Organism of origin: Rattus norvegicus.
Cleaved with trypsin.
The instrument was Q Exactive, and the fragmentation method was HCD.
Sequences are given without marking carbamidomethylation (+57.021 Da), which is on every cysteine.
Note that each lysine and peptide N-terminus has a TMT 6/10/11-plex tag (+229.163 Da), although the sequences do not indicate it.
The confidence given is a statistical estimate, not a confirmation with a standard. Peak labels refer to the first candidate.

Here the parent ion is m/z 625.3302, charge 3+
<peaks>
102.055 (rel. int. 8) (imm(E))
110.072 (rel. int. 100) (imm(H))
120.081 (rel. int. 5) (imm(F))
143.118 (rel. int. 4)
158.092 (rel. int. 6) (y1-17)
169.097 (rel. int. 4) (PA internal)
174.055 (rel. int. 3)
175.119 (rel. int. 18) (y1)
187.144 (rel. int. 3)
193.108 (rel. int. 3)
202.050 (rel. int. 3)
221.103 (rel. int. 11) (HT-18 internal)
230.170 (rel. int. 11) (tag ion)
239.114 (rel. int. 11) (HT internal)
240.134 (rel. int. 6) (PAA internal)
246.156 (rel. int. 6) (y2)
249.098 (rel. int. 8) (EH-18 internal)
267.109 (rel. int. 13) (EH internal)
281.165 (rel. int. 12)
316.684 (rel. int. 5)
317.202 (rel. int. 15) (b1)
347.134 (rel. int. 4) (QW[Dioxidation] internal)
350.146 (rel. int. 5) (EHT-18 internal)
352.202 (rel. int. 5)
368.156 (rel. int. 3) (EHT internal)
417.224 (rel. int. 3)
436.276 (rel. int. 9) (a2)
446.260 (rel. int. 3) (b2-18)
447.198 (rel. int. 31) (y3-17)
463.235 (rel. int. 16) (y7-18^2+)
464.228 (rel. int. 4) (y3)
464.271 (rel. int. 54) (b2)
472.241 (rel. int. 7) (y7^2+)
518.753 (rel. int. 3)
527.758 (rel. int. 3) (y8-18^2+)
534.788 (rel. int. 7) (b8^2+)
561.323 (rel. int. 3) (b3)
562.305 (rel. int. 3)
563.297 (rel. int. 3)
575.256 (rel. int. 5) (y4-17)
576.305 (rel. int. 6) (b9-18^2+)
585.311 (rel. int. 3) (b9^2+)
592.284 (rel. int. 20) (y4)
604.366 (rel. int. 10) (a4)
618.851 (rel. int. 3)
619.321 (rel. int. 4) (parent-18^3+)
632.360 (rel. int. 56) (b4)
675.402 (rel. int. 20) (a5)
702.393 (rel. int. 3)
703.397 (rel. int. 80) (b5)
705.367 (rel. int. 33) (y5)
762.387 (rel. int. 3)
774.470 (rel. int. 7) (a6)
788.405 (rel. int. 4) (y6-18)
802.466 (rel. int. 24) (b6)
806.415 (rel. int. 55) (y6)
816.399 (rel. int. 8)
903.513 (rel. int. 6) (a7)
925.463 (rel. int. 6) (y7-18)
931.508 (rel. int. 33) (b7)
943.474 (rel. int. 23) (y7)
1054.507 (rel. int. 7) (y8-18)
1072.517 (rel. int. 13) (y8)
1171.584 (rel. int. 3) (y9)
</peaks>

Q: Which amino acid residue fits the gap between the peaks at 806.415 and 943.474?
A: gap=137.059; residue=histidine (H); residue mass=137.059

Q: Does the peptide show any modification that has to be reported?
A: Yes. On the peptide: dioxidation on W12.

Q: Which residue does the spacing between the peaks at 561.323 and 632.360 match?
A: A residue mass of 71.037, that of alanine (A), matches the observed gap of 71.037.

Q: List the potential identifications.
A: SFPAAVEHTIQW[Dioxidation]AR 0.90